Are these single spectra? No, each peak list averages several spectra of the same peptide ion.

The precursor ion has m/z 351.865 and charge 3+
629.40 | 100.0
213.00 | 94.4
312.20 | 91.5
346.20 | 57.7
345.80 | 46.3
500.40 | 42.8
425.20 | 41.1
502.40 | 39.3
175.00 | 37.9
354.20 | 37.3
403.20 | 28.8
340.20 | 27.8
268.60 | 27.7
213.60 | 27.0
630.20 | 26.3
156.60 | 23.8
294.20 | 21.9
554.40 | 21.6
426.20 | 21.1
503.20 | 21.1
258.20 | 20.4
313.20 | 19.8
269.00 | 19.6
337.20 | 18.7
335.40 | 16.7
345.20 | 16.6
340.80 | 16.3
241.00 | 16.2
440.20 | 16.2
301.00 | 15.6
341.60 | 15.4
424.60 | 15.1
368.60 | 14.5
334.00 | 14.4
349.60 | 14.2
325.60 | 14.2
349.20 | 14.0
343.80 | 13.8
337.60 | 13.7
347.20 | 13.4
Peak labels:
175.00 → y1
258.20 → b2
294.20 → y2-H2O or b7(3+)
312.20 → y2
346.20 → precursor-H2O(3+)
425.20 → y3
440.20 → b7(2+)
500.40 → b4
554.40 → y4
629.40 → b5
Proposed peptides:
1) TRLEELHR	very high, 99%
Calculated monoisotopic mass: 1052.5727 Da; Bond coverage: 5 of 7; Order not shown by the fragments: T1-R2, L3-E4

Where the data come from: The sample originates from Danio rerio. Fragmentation used: CID. Fragment tolerance: 0.5 m/z.